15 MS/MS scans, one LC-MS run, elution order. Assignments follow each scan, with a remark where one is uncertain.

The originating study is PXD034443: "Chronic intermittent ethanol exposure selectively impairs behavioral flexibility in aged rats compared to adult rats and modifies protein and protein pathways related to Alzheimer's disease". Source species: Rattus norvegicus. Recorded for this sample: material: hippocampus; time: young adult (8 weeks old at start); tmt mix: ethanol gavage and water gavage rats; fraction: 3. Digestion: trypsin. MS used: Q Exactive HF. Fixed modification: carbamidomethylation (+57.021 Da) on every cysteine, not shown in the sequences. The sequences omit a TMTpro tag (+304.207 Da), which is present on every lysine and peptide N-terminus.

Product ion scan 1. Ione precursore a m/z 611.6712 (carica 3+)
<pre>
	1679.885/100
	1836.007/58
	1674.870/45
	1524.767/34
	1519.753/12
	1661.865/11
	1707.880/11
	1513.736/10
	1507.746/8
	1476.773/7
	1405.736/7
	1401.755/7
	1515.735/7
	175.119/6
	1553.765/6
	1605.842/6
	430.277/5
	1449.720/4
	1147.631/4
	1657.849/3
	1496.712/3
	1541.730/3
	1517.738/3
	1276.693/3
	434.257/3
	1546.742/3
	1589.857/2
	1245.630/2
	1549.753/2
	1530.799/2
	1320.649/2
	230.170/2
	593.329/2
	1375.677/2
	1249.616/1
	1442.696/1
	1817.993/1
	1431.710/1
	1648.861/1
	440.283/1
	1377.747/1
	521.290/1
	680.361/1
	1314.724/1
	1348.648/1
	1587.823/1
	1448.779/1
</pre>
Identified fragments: nothing assigned
Possible peptides: not identified
Observed mass: 1831.992 Da

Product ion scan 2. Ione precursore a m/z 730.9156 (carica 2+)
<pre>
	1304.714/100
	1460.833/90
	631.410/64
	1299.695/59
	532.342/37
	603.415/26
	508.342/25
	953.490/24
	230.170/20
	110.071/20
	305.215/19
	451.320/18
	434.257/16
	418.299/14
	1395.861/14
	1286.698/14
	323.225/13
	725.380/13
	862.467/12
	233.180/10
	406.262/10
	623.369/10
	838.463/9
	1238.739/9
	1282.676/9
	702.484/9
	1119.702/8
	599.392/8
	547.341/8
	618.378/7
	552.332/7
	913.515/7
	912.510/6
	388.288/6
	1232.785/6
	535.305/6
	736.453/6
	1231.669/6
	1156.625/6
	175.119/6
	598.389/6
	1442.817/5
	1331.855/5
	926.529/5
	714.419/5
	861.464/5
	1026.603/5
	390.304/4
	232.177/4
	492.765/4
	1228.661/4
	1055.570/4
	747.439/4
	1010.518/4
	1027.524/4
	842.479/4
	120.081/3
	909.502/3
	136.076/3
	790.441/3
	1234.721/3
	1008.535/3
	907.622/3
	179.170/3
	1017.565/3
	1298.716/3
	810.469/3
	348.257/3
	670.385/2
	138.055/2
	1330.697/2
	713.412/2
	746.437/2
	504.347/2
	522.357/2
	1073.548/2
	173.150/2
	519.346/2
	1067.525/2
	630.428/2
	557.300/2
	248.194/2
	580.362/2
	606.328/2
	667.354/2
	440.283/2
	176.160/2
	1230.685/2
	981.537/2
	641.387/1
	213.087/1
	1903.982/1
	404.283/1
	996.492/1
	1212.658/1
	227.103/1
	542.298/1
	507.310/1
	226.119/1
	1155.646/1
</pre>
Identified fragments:
451.320: y1 +K
508.342: y2 +G
623.369: y3 +D
418.299: b1 +I
547.341: b2 +E
838.463: b4 +YQ
953.490: b5 +D
1010.518: b6 +G
390.304: a1
519.346: a2
810.469: a4
1460.833: precursor
136.076: imm Y
305.215: whole tag
Possible peptides:
- IEYQDGK, doubtful
Observed mass: 1459.817 Da
Another precursor seems to contribute: EIAQDFK/2 at m/z 729.93, with y2 598.389, b3 618.378, y3 713.412, b4 746.437, b5 861.464, y5 912.510, b6 1008.535

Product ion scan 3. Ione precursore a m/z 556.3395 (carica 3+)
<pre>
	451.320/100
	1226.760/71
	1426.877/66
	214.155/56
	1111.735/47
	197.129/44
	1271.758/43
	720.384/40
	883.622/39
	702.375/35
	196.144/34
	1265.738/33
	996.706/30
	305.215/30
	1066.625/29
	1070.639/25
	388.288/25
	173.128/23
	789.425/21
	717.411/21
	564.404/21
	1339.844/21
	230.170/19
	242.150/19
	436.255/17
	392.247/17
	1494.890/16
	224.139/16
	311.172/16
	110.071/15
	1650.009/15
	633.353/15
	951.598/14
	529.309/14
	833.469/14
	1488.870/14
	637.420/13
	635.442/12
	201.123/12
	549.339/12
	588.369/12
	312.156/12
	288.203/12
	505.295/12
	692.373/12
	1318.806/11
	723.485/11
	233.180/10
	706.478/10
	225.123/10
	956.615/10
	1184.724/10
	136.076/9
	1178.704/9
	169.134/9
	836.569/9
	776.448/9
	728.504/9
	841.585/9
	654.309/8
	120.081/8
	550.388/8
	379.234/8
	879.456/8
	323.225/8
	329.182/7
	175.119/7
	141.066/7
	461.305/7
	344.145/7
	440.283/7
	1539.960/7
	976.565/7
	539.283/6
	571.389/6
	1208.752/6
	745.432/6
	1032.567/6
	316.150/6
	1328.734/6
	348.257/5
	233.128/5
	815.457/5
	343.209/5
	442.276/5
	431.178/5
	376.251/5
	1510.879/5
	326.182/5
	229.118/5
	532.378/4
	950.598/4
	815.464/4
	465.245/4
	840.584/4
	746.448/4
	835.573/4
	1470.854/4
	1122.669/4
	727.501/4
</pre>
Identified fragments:
451.320: y1 +K
564.404: y2 +I
635.442: y3 +A
706.478: y4 +A
376.251: b1 +A
505.295: b2 +E
633.353: b3 +Q
720.384: b4 +S
833.469: b5 +L
1032.567: b7 +QA
702.375: b4-H2O
815.457: b5-H2O
348.257: a1
305.215: whole tag
Possible peptides:
- AEQSLQAAIK, confident
Calculated mass: 1665.9911 Da
Precursor error: +3.4 ppm
Backbone bonds with an ion: 9 of 9
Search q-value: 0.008
Source protein: Signal peptide, CUB and EGF-like domain-containing protein 1 (Scube1, F1M987)
Observed mass: 1665.997 Da
Residues whose order the peaks leave open: none

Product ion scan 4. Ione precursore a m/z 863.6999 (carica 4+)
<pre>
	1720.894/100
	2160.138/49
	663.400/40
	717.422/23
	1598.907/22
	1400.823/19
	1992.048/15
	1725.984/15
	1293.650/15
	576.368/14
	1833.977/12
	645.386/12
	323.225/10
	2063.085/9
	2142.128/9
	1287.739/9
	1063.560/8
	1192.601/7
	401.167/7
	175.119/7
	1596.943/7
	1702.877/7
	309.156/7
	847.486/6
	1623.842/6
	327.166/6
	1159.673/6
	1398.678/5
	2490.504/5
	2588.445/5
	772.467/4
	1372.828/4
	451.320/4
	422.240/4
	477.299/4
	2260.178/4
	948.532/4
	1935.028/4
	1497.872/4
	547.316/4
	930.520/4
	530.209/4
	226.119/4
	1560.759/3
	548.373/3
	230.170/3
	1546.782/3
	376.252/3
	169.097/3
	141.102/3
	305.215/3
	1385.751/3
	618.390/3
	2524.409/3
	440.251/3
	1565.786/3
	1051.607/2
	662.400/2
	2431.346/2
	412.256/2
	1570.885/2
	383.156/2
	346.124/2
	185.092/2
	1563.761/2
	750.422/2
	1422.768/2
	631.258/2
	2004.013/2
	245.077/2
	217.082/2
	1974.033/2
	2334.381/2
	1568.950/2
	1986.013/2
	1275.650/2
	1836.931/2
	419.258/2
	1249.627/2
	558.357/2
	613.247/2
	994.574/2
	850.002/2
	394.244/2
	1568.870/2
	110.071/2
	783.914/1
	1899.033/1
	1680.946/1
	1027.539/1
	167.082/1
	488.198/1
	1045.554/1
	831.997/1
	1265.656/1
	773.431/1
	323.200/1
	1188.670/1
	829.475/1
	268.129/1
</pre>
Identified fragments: nothing assigned
Possible peptides: no peptide assigned
Observed mass: 3450.770 Da

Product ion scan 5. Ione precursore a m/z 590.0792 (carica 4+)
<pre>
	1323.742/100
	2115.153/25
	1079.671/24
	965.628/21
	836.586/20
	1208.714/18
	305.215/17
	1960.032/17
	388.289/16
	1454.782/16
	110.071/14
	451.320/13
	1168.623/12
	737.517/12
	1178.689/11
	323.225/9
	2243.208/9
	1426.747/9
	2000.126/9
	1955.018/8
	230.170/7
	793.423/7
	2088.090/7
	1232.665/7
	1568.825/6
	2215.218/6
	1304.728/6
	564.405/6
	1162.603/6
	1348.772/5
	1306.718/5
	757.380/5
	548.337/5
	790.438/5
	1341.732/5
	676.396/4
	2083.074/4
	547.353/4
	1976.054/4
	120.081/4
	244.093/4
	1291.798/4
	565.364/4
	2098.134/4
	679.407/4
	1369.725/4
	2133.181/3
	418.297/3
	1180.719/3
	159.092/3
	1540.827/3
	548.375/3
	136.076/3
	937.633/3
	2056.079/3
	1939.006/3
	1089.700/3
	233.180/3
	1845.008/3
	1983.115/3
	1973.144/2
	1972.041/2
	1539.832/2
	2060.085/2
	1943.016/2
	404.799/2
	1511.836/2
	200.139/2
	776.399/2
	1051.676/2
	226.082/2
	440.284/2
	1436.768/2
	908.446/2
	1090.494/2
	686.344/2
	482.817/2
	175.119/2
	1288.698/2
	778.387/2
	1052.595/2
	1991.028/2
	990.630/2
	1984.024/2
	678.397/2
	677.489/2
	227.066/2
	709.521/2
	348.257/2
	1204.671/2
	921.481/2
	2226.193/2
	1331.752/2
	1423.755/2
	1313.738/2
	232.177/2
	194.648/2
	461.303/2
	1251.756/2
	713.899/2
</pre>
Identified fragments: nothing assigned
Possible peptides: no peptide assigned
Observed mass: 2356.288 Da

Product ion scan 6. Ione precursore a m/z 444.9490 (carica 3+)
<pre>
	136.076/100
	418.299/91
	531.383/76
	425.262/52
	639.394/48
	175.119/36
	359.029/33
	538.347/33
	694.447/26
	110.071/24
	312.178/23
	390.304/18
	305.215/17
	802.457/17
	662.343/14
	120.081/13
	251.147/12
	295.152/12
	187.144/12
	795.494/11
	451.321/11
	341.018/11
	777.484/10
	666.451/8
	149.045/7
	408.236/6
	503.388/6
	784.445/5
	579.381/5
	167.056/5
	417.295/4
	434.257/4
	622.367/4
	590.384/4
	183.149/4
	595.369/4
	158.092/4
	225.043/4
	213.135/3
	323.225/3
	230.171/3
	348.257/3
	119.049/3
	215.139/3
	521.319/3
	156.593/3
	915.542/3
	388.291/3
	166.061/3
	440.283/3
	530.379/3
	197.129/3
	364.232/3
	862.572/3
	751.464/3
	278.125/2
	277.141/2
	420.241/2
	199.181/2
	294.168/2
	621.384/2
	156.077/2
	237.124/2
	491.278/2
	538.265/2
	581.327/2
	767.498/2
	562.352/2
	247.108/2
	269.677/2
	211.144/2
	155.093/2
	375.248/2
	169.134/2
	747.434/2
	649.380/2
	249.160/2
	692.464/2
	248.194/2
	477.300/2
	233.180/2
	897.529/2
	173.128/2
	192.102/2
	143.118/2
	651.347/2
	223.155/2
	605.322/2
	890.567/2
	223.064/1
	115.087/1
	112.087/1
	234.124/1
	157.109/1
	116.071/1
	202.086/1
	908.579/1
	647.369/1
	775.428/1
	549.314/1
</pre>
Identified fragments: nothing assigned
Possible peptides: unidentified
Observed mass: 1331.825 Da

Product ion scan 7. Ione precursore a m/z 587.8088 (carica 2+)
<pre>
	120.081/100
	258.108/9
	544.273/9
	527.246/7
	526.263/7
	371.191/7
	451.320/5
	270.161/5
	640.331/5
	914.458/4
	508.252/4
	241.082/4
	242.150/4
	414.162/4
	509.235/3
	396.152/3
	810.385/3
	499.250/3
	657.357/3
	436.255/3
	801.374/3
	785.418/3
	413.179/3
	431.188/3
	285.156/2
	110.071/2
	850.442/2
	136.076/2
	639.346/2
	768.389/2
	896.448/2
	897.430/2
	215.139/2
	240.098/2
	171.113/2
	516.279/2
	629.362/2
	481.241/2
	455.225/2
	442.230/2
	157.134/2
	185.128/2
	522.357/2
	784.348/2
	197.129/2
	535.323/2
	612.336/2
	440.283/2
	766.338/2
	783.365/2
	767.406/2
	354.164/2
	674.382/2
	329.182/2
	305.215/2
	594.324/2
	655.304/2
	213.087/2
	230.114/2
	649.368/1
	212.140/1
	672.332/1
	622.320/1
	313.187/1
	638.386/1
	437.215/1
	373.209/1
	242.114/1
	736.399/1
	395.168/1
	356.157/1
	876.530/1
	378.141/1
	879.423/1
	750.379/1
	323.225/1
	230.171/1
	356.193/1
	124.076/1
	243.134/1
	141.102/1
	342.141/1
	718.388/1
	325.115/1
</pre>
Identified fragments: nothing assigned
Possible peptides: unknown
Observed mass: 1173.603 Da

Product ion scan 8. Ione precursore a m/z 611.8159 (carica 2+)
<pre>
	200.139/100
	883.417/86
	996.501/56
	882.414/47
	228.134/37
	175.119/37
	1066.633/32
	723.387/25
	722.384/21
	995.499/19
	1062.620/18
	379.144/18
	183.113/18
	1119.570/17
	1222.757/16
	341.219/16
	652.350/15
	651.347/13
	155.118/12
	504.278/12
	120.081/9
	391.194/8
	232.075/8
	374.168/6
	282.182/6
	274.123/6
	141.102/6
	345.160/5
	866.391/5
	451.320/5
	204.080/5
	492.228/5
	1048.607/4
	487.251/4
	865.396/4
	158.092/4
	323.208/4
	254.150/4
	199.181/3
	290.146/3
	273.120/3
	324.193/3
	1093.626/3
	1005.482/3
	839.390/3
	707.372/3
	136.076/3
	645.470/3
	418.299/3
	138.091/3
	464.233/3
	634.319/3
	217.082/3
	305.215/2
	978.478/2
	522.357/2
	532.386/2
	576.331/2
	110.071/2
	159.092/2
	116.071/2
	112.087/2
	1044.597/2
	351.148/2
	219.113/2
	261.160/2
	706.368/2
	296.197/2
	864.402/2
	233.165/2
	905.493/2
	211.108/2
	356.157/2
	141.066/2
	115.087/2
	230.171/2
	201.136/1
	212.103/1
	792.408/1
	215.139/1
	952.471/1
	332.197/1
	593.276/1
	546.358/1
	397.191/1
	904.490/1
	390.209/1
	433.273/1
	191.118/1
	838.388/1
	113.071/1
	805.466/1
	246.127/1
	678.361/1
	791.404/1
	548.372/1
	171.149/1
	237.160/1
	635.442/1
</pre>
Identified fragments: nothing assigned
Possible peptides: unassigned
Observed mass: 1221.617 Da

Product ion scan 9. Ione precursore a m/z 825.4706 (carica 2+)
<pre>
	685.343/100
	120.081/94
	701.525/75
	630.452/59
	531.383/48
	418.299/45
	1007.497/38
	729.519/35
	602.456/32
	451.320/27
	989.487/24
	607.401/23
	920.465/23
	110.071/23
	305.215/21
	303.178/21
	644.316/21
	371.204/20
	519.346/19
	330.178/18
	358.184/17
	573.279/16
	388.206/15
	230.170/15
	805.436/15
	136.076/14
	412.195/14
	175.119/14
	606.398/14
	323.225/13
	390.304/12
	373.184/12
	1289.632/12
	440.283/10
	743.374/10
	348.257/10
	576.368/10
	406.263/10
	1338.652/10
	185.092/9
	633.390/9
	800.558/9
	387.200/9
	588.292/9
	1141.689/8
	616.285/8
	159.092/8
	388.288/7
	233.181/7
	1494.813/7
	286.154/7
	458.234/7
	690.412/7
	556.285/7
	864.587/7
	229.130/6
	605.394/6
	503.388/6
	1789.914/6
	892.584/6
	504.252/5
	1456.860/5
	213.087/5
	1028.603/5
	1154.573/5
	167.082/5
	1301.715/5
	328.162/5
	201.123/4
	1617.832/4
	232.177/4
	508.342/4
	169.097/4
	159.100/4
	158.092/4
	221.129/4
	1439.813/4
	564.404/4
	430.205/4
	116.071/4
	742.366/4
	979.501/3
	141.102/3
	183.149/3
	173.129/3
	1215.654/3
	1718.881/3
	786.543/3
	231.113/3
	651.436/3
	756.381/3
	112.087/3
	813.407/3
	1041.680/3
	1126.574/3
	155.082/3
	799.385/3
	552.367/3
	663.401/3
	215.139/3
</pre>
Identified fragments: nothing assigned
Possible peptides: none found
Observed mass: 1648.927 Da

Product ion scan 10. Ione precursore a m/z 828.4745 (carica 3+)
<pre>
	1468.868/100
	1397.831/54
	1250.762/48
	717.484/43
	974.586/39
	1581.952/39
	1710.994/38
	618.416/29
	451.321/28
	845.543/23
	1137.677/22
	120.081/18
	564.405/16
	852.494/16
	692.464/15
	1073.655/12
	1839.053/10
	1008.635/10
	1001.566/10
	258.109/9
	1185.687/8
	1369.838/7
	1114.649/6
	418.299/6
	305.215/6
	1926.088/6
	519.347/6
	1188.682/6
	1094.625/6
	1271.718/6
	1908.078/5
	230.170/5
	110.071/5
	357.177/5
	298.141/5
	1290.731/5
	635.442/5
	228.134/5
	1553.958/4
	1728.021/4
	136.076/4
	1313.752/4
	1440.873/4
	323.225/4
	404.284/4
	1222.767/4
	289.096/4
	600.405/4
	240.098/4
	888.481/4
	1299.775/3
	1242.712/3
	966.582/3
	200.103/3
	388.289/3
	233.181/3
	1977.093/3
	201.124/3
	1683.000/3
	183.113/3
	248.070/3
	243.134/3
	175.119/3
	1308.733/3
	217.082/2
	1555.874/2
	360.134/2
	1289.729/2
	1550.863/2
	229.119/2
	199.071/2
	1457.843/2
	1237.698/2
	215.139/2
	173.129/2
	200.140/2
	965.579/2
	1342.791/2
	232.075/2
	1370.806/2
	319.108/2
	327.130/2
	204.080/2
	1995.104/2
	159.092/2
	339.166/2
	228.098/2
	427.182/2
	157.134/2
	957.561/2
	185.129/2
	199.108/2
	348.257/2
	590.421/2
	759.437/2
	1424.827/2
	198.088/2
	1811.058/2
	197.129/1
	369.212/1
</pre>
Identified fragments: nothing assigned
Possible peptides: no confident match
Observed mass: 2482.402 Da

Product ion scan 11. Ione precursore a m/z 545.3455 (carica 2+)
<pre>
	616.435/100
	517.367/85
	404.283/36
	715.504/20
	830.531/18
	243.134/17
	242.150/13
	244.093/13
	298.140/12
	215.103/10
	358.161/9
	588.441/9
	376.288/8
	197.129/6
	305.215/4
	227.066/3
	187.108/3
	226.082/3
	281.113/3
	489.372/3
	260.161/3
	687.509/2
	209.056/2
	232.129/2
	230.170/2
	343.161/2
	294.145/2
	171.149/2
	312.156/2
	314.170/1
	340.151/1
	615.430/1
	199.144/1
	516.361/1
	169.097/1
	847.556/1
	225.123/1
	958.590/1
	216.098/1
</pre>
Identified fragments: nothing assigned
Possible peptides: unidentified
Observed mass: 1088.676 Da

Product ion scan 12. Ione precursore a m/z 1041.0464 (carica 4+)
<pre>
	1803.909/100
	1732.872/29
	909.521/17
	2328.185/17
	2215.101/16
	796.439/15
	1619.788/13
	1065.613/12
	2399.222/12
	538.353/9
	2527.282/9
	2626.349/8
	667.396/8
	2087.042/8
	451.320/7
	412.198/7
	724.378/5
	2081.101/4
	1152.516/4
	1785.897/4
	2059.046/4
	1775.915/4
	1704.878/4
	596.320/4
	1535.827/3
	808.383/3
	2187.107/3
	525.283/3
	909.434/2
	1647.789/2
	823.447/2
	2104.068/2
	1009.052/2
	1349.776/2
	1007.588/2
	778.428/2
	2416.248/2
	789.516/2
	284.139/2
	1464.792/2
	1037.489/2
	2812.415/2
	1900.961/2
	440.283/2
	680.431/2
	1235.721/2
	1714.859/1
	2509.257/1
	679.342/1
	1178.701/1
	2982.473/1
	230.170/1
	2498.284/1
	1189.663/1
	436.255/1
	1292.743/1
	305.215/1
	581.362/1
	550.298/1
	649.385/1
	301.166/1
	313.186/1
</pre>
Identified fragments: nothing assigned
Possible peptides: unidentified
Observed mass: 4160.156 Da

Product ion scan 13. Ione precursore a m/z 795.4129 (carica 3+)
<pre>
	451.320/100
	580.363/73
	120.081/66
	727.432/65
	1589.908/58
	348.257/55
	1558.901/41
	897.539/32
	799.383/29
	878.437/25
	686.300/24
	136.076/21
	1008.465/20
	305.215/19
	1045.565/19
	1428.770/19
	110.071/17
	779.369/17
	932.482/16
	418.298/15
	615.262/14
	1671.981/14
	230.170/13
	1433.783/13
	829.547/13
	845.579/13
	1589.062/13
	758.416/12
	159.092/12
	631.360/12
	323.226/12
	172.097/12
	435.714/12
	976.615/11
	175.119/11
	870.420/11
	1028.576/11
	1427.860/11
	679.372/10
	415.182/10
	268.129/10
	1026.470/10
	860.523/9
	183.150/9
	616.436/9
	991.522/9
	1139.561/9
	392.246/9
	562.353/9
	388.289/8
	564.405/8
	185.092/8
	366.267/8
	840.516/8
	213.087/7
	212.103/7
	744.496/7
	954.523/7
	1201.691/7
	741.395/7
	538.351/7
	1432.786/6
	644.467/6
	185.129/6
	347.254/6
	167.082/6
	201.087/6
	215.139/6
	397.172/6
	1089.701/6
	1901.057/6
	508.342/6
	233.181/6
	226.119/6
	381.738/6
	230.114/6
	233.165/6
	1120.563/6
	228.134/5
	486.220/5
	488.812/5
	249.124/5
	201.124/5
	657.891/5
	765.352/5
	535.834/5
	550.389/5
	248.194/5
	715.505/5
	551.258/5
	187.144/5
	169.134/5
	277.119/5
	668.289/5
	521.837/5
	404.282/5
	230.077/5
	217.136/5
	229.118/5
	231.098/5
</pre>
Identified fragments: nothing assigned
Possible peptides: no peptide assigned
Observed mass: 2383.217 Da

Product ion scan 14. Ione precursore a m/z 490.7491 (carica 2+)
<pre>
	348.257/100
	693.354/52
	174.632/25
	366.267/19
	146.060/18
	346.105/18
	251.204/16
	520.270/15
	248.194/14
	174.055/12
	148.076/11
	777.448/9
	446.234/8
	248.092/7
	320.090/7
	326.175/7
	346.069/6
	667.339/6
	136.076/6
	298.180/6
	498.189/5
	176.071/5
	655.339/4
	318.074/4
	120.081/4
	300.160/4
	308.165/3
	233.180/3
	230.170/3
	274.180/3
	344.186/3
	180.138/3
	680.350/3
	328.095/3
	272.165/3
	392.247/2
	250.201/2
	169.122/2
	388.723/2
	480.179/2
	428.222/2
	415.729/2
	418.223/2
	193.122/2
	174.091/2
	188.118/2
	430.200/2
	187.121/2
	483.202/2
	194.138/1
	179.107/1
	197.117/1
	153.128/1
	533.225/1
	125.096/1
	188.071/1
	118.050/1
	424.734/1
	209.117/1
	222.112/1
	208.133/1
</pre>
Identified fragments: nothing assigned
Possible peptides: unassigned
Observed mass: 979.484 Da

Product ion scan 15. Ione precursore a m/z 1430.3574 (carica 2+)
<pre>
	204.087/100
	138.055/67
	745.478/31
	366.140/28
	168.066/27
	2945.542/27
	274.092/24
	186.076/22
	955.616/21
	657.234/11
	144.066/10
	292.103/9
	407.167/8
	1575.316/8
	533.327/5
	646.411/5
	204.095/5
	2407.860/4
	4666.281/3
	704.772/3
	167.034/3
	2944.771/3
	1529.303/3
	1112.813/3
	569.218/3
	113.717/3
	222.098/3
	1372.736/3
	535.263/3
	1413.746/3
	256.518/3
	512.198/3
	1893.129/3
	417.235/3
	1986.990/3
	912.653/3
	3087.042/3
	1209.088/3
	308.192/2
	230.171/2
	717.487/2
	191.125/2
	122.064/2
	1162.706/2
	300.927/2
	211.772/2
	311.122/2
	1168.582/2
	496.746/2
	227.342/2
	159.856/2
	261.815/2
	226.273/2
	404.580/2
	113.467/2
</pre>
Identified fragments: nothing assigned
Possible peptides: unidentified
Observed mass: 2858.700 Da